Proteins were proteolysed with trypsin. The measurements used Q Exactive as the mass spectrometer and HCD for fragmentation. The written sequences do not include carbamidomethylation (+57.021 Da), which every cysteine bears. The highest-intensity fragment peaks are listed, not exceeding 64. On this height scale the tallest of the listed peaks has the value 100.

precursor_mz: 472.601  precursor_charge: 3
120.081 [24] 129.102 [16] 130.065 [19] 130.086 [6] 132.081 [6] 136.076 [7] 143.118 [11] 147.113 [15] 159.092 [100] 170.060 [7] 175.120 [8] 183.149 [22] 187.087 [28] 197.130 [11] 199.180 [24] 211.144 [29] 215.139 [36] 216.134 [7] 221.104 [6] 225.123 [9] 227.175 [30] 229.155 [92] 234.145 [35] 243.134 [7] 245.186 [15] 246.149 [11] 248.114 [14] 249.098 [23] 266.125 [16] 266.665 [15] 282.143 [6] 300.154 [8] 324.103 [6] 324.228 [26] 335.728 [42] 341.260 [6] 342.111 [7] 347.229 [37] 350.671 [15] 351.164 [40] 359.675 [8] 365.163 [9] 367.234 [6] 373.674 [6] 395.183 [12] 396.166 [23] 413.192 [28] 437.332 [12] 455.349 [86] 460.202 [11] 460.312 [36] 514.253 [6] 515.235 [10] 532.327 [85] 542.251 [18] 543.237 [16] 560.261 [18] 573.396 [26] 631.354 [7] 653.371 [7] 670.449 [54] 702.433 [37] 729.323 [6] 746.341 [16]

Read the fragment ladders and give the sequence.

The 3+ precursor at m/z 472.601 corresponds to a neutral mass of 1414.781 Da.

Take water plus a proton (19.018) as the start and read the y series from the C-terminus:
y1 147.113: +128.095 = K
y2 234.145: +87.032 = S
y3 347.229: +113.084 = L/I
y4 460.312: +113.083 = L/I
y5 573.396: +113.084 = L/I
y6 670.449: +97.053 = P
Spacing between the final y ion and MH+: 745.34 = an open gap

b series, read from the N-terminus, starting from a proton (1.007):
b2 266.125: +265.118 = possibly H + Q
b3 413.192: +147.067 = F
b4 560.261: +147.069 = F
b5 746.341: +186.080 = W

These singly charged ions give only part of the sequence: (265.118 Da)FFWPLLLSK. Mass does not tell L from I, so L stands for either.

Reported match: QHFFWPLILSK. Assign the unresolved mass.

265.118 = QH (calculated 265.117)
Whole peptide: calculated 1414.776 Da, measured 1414.781.

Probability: 0.99
Fragment annotation: {"imm(W)": 159.092, "y6": 670.449, "y6++": 335.728, "y3": 347.229, "y4": 460.312, "y2": 234.145, "int LI": 227.175, "int PL": 211.144, "b3": 413.192, "int PLI": 324.228, "y5": 573.396, "int LI-CO": 199.180, "imm(F)": 120.081, "b3-NH3": 396.166, "b2-NH3": 249.098, "int PL-CO": 183.149, "b4": 560.261, "b4-H2O": 542.251, "b2": 266.125, "b5": 746.341, "b4-NH3": 543.237, "y1-H2O": 129.102, "y1": 147.113, "b2-H2O": 248.114, "b3-H2O": 395.183, "b5-NH3++": 365.163, "y2-H2O": 216.134, "b5++": 373.674, "y1-NH3": 130.086}